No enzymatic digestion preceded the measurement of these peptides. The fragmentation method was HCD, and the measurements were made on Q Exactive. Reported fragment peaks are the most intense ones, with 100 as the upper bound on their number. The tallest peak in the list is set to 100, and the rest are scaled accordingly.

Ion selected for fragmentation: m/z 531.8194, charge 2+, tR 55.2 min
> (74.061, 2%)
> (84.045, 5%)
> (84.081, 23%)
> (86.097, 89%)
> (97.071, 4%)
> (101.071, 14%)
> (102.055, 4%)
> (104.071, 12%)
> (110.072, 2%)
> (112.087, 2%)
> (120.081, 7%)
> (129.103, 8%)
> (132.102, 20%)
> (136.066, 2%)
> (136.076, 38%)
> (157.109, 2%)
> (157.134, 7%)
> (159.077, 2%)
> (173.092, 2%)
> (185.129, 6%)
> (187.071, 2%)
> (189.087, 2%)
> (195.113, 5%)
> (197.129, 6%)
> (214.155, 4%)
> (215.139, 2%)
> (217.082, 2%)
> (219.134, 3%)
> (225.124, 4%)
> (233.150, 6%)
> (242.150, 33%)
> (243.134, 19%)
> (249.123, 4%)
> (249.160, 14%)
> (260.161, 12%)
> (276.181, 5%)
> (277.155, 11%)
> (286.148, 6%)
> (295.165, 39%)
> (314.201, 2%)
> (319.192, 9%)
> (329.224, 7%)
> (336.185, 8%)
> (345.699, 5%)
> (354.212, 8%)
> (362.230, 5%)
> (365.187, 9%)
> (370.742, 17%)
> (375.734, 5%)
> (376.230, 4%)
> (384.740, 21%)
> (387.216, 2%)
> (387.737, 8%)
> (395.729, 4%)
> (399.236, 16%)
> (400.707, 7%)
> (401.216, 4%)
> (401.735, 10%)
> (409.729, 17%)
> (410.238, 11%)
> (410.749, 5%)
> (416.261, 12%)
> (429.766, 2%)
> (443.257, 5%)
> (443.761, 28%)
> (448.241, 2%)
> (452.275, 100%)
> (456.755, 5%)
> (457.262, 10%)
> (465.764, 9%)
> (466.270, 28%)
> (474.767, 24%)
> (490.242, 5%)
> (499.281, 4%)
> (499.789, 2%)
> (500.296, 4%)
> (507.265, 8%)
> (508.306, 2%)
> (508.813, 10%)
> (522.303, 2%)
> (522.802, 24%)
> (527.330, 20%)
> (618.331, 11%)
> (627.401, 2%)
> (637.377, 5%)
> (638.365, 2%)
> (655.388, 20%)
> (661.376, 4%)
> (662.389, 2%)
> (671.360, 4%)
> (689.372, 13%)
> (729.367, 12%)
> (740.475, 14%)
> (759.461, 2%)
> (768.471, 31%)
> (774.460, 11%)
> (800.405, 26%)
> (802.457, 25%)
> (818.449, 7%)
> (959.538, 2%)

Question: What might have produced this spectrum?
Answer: RELKQLYL
Probability correct: 0.99

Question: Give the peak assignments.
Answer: 84.045 imm(E-H2O); 84.081 imm(K-NH3); 86.097 imm(L/I); 101.071 imm(Q); 102.055 imm(E); 112.087 imm(R-NH3); 132.102 y1; 136.076 imm(Y); 277.155 y2-H2O; 286.148 b2; 295.165 y2; 319.192 b5-H2O^2+; 375.734 b6-H2O^2+; 376.230 b6-NH3^2+; 384.740 b6^2+; 399.236 b3; 457.262 b7-H2O^2+; 466.270 b7^2+; 527.330 b4; 637.377 b5-H2O; 638.365 b5-NH3; 655.388 b5; 740.475 a6; 768.471 b6